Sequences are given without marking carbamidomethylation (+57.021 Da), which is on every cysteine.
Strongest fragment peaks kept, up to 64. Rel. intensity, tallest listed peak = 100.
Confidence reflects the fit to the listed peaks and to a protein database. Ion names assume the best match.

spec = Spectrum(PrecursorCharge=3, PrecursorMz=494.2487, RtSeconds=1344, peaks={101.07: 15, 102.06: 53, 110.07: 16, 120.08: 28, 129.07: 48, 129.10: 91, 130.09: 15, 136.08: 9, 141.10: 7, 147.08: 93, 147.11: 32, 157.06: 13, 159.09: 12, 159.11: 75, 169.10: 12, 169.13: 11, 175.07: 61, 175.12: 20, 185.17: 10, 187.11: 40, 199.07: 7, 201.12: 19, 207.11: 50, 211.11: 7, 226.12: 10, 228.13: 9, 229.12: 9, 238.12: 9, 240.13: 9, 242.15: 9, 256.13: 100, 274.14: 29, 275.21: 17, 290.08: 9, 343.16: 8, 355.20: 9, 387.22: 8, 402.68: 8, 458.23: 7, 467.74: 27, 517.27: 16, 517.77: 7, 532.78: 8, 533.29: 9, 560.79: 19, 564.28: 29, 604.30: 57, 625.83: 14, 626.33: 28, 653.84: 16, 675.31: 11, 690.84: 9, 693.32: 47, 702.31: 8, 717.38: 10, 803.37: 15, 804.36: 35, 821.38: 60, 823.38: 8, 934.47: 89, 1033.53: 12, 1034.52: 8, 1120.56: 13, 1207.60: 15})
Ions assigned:
immonium Q 101.07
immonium E 102.06
y1-H2O 129.10
y1-NH3 130.09
a2 147.08
y1 147.11
b2-H2O 157.06
SV-CO internal 159.11
SV-H2O internal 169.10
b2 175.07
SV internal 187.11
LQ internal 242.15
b3-H2O 256.13
b3 274.14
y2 275.21
EC internal 290.08
b4-H2O 343.16
y3-NH3 387.22
y6-NH3++ 402.68
y7++ 467.74
y8++ 517.27
y9++ 560.79
y4 564.28
y10++ 604.30
y11++ 653.84
y5-H2O 675.31
y5 693.32
y6-H2O 803.37
y6-NH3 804.36
y6 821.38
y7 934.47
y8 1033.53
y9 1120.56
y10 1207.60
Candidate peptides:
* SSVSSVLQECEKK [99%]
PTMs: only the fixed ones
Elemental formula: C60H105N17O24S
Calculated mass: 1479.7239 Da
Error: +0.2 ppm
Matched intensity: 73%
Cleavages seen: 10 of 12
Taxon: Homo sapiens
Neutral mass: 1479.724 Da
Order not fixed by the main ion series: C10-E11

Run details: The sample originates from Homo sapiens. Sample details: material: peripheral blood mononuclear cells; treatment: inflammatory stimulation plus dexamethasone; extract: nuclear proteins; method: Q Exactive LC-MS/MS. The peptides come from proteins digested with trypsin. The method of fragmentation was HCD.